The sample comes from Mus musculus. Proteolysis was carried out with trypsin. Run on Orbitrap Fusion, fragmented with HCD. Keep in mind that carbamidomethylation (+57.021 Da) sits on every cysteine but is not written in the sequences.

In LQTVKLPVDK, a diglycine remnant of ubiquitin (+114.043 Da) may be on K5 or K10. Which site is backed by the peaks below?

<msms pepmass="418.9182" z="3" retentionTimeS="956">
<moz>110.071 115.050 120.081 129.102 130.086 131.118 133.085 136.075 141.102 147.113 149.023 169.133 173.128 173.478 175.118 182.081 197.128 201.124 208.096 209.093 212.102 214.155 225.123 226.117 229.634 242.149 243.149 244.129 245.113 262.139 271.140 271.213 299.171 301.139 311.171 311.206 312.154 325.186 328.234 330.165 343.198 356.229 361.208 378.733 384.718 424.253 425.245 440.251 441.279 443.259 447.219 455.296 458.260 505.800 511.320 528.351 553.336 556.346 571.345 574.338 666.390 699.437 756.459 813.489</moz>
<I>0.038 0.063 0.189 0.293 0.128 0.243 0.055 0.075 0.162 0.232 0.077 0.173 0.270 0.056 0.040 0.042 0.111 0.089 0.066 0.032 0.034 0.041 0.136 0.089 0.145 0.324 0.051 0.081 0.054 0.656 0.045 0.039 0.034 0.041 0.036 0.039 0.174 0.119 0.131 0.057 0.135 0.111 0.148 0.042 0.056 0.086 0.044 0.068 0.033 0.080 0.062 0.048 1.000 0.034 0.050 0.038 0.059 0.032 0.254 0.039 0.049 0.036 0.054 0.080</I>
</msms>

The location is K5: LQTVK(+114.04)LPVDK. K5 fits y2 at 262.139, y4 at 458.260 and y5 at 571.345; the alternative, K10, fails to.

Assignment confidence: 99%
Explained peaks: y1-H2O (129.102), y1-NH3 (130.086), y1 (147.113), PV-CO internal (169.133), TV-CO internal (173.128), PV internal (197.128), TV internal (201.124), a2 (214.155), b2-NH3 (225.123), y4 2+ (229.634), b2 (242.149), y2-H2O (244.129), y2-NH3 (245.113), y2 (262.139), PVD internal (312.154), b3-H2O (325.186), K(+114.04)L-CO internal (328.234), b3 (343.198), K(+114.04)L internal (356.229), y3 (361.208), b4-H2O (424.253), y4-H2O (440.251), TVK(+114.04) internal (443.259), VK(+114.04)L internal (455.296), y4 (458.260), y5-H2O (553.336), TVK(+114.04)L internal (556.346), y5 (571.345), b5-H2O (666.390), y6 (813.489)